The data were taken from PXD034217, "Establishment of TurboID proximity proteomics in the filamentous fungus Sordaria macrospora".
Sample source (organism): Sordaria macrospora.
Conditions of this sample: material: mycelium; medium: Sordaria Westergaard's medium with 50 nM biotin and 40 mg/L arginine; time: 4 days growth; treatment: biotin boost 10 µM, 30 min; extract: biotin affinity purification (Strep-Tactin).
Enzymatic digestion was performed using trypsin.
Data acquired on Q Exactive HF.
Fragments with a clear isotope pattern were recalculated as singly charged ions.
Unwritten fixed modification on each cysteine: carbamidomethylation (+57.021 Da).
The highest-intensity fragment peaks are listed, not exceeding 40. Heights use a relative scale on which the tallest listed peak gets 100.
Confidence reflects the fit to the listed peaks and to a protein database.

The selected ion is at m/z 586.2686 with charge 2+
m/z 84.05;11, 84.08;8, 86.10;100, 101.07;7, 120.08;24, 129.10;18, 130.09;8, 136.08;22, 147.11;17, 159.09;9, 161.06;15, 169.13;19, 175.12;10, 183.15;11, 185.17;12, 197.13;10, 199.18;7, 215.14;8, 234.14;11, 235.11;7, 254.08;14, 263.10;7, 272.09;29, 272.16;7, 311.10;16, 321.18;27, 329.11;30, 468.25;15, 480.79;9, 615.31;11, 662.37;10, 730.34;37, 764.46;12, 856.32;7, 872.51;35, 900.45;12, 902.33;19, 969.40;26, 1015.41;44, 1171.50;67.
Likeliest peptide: [+27.9949]-DQGIDFFSSK, medium
Matched peaks:
84.05	immonium Q-NH3
84.08	immonium K-NH3
86.10	immonium L/I
101.07	immonium Q
120.08	immonium F
129.10	y1-H2O
130.09	y1-NH3
147.11	y1
234.14	y2
235.11	int FS
254.08	b2-H2O
263.10	int DF
272.09	b2
311.10	b3-H2O
321.18	y3
329.11	b3
468.25	y4
615.31	y5
730.34	y6
900.45	y8